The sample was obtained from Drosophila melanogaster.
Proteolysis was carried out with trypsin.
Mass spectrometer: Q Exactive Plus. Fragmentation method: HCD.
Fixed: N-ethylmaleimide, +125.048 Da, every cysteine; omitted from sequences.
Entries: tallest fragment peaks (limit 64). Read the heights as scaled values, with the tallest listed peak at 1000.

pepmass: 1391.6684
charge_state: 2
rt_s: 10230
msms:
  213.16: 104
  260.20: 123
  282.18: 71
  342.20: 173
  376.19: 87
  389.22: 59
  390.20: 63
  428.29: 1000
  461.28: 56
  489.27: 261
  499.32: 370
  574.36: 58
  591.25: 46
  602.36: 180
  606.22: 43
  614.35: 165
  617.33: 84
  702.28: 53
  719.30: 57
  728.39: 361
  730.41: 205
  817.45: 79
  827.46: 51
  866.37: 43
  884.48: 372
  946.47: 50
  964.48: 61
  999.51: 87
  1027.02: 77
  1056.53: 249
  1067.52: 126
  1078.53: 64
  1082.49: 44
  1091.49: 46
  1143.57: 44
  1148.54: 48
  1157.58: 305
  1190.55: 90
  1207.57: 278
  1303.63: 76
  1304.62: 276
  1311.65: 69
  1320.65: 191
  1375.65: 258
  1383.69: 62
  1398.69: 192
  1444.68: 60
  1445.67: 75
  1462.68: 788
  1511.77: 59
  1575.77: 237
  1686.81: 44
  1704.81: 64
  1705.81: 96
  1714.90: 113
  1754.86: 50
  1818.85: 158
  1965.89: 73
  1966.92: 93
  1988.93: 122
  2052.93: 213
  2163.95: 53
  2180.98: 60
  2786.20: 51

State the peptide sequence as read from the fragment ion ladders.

In neutral form, the 2+ precursor at m/z 1391.6684 has a mass of 2781.322 Da.

From the C-terminus, the y series, with water plus one proton (19.018) as its origin:
y2 260.20: +241.18 = maybe K + L/I; order not shown
y4 428.29: +168.09 = maybe A + P; order not shown
y5 499.32: +71.03 = A
y6 614.35: +115.03 = D
y7 728.39: +114.04 = N
y8 827.46: +99.07 = V
y9 884.48: +57.02 = G
y10 999.51: +115.03 = D
y11 1056.53: +57.02 = G
y12 1157.58: +101.05 = T
y13 1304.62: +147.04 = M(+15.99)
y14 1375.65: +71.03 = A
y15 1462.68: +87.03 = S
y16 1575.77: +113.09 = L/I
y17 1704.81: +129.04 = E
y18 1818.85: +114.04 = N
y19 1965.89: +147.04 = M(+15.99)
y20 2052.93: +87.04 = S
y21 2180.98: +128.05 = Q
The last y ion falls 601.35 short of MH+, which corresponds to a gap that this step does not resolve

b ladder from the N-terminus, baseline proton = 1.007:
b2 213.16: +212.15 = maybe L/I + V; order not shown
b3 342.20: +129.04 = E
b4 489.27: +147.07 = F
b5 602.36: +113.09 = L/I
b6 730.41: +128.05 = Q
b7 817.45: +87.04 = S
b8 964.48: +147.03 = M(+15.99)
b9 1078.53: +114.05 = N
b10 1207.57: +129.04 = E
b11 1320.65: +113.08 = L/I

The steps fix (212.15 Da)EFLQSM[Oxidation]NELSAM[Oxidation]TGDGVNDA(168.09 Da)(241.18 Da), where a mass stands for residues that they leave open. L = Leu or Ile.

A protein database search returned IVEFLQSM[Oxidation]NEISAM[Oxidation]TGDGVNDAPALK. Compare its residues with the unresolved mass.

- IV: calculated 212.152, observed 212.15
- PA: calculated 168.090, observed 168.09
- LK: calculated 241.179, observed 241.18
Whole peptide: calculated 2781.320 Da, measured 2781.322.

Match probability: 99%
Annotated peaks: y2 (260.20), y4 (428.29), y5 (499.32), y6 (614.35), y7 (728.39), y8 (827.46), y9 (884.48), y10 (999.51), y11 (1056.53), y12 (1157.58), y13 (1304.62), y14 (1375.65), y15 (1462.68), y16 (1575.77), y17 (1704.81), y18 (1818.85), y19 (1965.89), y20 (2052.93), y21 (2180.98), b2 (213.16), b3 (342.20), b4 (489.27), b5 (602.36), b6 (730.41), b7 (817.45), b8 (964.48), b9 (1078.53), b10 (1207.57), b11 (1320.65), y14-CH4SO (1311.65), y15-CH4SO (1398.69), y15-H2O (1444.68), y15-NH3 (1445.67), y16-CH4SO (1511.77), y17-H2O (1686.81), y18-CH4SO (1754.86), y20-CH4SO (1988.93), y21-NH3 (2163.95), y21-NH3^2 (1082.49), b8-H2O (946.47), b10-CH4SO (1143.57), b10-NH3 (1190.55), b11-NH3 (1303.63), a4 (461.28), a5 (574.36), int. PAL (282.18), int. VEF (376.19), int. FLQ (389.22), int. EFL (390.20), y17 13C (1705.81)